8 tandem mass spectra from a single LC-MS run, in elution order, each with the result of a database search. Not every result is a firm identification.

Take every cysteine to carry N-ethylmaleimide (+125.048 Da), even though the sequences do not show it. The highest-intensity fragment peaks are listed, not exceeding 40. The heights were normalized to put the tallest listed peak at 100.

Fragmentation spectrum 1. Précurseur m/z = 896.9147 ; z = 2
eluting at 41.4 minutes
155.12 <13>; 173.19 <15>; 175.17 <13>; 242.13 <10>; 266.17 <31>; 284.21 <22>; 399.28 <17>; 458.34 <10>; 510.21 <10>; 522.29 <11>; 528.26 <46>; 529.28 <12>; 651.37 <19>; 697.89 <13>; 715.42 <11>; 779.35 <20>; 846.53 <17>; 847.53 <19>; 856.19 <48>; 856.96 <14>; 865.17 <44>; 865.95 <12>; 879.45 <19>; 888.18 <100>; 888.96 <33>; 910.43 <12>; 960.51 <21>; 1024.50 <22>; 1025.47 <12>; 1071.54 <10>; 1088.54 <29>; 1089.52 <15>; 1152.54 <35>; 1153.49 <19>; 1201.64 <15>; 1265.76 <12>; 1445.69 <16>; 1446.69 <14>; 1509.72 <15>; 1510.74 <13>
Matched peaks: y1 at 175.17; b2-H2O at 266.17; b2 at 284.21; b3 at 399.28; b4-H2O at 510.21; y4 at 522.29; b4 at 528.26; b4 iso1 at 529.28; y5 at 651.37; y11^2+ at 697.89; y6 at 779.35; prec-H2O^2+ at 888.18; y7 at 910.43; y8 at 1024.50; y8 iso1 at 1025.47; y9 at 1152.54; y9 iso1 at 1153.49; y10 at 1265.76; y12 at 1509.72; y12 iso1 at 1510.74
Best candidate: [+42.0106]-LQDEIQNMKEEM[+15.9949]AR [85%]
Modified residues: acetylation on the N-terminus and oxidation on M12
Elemental formula: C72H121N21O28S2
Intensity explained: 54%

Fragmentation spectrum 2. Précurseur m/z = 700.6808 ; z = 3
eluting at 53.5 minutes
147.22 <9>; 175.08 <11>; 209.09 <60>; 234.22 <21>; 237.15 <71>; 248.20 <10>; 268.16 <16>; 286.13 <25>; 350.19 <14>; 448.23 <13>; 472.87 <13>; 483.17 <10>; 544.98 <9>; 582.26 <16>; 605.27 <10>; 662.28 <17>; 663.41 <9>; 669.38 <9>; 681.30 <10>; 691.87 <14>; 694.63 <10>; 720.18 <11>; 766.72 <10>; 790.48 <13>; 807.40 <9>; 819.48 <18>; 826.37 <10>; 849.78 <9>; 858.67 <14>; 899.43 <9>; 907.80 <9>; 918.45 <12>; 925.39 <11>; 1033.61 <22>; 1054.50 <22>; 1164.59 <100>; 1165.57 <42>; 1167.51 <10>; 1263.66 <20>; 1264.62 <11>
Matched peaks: y1 at 147.22; y2 at 248.20; b2-H2O at 268.16; b2 at 286.13; y4 at 448.23; y6 at 662.28; y6 iso1 at 663.41; prec-H2O^3+ at 694.63; b12^2+ at 720.18; y13^2+ at 766.72; y7 at 790.48; a7 at 807.40; y15^2+ at 858.67; y16^2+ at 907.80; y8 at 918.45; b10-H2O at 1164.59; b10-H2O iso1 at 1165.57
Best candidate: [+42.0106]-DQVAIHEAM[+15.9949]EQQTISITK [85%]
Modified residues: acetylation on the N-terminus and oxidation on M9
Elemental formula: C88H146N24O33S
Intensity explained: 45%

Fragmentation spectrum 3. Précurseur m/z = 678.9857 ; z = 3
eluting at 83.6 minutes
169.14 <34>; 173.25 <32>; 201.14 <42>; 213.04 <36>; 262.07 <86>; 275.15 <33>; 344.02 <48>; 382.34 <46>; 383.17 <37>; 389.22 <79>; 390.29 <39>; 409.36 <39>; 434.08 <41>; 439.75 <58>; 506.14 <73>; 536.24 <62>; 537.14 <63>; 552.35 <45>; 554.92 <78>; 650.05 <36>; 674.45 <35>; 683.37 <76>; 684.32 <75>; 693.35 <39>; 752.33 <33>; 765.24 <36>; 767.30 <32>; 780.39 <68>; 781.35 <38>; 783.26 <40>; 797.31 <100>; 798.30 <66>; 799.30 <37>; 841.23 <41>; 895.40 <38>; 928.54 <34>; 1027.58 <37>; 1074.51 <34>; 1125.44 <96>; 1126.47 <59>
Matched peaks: y2 at 275.15; y3 at 389.22; b9^2+ at 506.14; y4 at 536.24; y5 at 683.37; y6 or y13^2+ at 797.31; b8 at 895.40; b10 at 1125.44; b10 iso1 at 1126.47
Best candidate: KKDASDDLDDLNFFNQK with a sodium ion in place of a proton (+21.982 Da); the site is not settled [90%]

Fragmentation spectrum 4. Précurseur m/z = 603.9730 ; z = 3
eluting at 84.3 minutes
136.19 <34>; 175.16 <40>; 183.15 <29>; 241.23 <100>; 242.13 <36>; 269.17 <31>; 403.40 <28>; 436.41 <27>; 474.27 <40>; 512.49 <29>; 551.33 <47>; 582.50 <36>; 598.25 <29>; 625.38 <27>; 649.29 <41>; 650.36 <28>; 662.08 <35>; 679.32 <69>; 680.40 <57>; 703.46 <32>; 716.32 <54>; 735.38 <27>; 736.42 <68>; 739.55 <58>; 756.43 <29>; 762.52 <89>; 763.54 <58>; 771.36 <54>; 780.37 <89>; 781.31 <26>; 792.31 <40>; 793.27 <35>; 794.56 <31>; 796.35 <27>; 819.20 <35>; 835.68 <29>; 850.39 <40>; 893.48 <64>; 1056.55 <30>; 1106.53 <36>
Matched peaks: Y immonium at 136.19; y1 at 175.16; a2 at 241.23; b2 at 269.17; b5 at 512.49; prec-H2O^3+ at 598.25; y5 at 679.32; y13^2+ at 771.36; y6 at 780.37; y6 iso1 at 781.31; y7 at 893.48; y8 at 1056.55
Best candidate: [+42.0106]-ILAGDKNYITM[+15.9949]DELR [80%]

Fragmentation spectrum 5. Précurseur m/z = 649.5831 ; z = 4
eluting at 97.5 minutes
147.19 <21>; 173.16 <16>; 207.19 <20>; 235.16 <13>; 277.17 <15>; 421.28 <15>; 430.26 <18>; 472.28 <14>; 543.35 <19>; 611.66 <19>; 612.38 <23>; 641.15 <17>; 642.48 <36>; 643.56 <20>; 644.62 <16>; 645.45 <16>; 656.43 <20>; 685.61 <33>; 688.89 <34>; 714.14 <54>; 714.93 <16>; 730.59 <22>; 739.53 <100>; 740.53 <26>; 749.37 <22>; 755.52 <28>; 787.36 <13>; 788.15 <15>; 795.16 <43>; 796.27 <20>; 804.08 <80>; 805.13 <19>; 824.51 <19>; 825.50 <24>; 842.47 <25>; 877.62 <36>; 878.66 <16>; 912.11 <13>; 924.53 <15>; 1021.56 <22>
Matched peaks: no assignments
Best candidate: unknown

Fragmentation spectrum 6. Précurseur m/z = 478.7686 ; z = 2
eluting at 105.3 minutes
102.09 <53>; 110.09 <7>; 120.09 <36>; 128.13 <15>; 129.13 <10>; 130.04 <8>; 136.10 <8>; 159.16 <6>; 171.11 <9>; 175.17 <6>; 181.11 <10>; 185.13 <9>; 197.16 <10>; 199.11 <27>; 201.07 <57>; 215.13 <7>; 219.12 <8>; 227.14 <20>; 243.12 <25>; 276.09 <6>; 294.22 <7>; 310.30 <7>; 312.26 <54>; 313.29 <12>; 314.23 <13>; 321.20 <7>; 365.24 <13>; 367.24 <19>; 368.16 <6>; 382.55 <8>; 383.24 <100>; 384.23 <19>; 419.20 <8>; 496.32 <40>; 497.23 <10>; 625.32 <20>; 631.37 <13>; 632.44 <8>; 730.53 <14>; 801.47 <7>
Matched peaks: a2 at 171.11; b2-H2O at 181.11; b2 at 199.11; y2-H2O at 201.07; y2 at 219.12; b3-H2O at 294.22; b3 at 312.26; b4-H2O at 365.24; b4 at 383.24; b4 iso1 at 384.23; b5 at 496.32; b5 iso1 at 497.23; b6 at 625.32
Best candidate: [+42.0106]-VGLALELEA [90%]
Modified residues: acetylation on the N-terminus
Elemental formula: C43H73N9O15
Intensity explained: 52%

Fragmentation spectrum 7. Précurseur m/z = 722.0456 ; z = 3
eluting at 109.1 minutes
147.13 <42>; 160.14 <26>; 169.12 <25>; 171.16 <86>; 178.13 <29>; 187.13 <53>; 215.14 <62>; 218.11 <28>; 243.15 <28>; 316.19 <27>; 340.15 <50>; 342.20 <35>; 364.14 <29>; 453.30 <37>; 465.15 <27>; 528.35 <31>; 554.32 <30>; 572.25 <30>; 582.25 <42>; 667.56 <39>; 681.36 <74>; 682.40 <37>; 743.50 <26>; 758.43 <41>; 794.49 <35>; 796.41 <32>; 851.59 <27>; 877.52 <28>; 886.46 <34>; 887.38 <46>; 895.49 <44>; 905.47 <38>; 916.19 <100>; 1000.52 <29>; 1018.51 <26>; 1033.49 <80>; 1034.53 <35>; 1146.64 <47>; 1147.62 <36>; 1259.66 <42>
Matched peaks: y1 at 147.13; a1 at 178.13; y2 at 218.11; b2-H2O at 316.19; b5^2+ at 340.15; b7^2+ at 453.30; y4 at 528.35; y12^2+ at 743.50; y6 at 758.43; y14^2+ at 851.59; a7 at 877.52; y7 at 886.46; b7 at 905.47; y15^2+ at 916.19; b8-H2O or b16-H2O^2+ at 1000.52; b8 at 1018.51; y8 at 1033.49; y8 iso1 at 1034.53; y9 at 1146.64; y9 iso1 at 1147.62; y10 at 1259.66
Best candidate: [+42.0106]-YKETDLLILFKDDYFAK [90%]
Modified residues: acetylation on the N-terminus
Elemental formula: C104H154N20O30
Intensity explained: 52%

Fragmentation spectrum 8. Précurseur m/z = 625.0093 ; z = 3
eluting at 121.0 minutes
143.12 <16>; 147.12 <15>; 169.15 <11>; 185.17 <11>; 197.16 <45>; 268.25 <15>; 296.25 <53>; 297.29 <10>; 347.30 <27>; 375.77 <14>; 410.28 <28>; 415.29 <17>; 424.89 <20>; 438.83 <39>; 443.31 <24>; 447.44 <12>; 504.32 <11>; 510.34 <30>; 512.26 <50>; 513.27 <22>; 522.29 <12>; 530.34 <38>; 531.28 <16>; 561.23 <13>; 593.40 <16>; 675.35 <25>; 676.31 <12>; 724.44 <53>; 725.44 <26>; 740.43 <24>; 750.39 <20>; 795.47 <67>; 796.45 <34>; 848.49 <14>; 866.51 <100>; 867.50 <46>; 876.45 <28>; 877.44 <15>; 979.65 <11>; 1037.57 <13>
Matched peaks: y1 at 147.12; a2 at 169.15; b2 at 197.16; a3 at 268.25; b3 at 296.25; y3 at 347.30; b7^2+ at 375.77; a4 at 415.29; b9-H2O^2+ at 438.83; b4 at 443.31; b10^2+ at 504.32; y4 at 510.34; b5-H2O at 512.26; b5-H2O iso1 at 513.27; b5 at 530.34; b5 iso1 at 531.28; b6-H2O at 675.35; b6-H2O iso1 at 676.31; y6 at 724.44; y6 iso1 at 725.44; b7 at 750.39; y7 at 795.47; y7 iso1 at 796.45; y8-H2O at 848.49; y8 at 866.51; b9-H2O at 876.45; b9-H2O iso1 at 877.44; y9 at 979.65
Best candidate: [+26.0157]-IGVFSYGSGLAATLYSLK [90%]
Modified residues: an acetaldehyde adduct on the N-terminus
Intensity explained: 79%

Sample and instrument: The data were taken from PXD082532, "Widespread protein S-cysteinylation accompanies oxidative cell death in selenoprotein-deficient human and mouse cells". The study's record names Homo sapiens and Mus musculus. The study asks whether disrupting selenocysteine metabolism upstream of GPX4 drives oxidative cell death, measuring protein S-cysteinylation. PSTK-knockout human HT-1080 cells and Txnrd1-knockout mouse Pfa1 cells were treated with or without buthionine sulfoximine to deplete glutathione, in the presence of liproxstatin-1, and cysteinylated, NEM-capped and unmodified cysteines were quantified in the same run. In situ TCA precipitation, lysis with NEM thiol blocking, acetone re-precipitation, in-gel trypsin digestion; C18 nanoLC 130-min gradient, Orbitrap Fusion Lumos with FAIMS (-40/-55/-70 V), DDA with HCD and ion-trap MS2. Digestion enzyme: trypsin. How were the spectra acquired? On Orbitrap Fusion Lumos, using HCD. The fragment scans are low resolution (about ±0.5 m/z).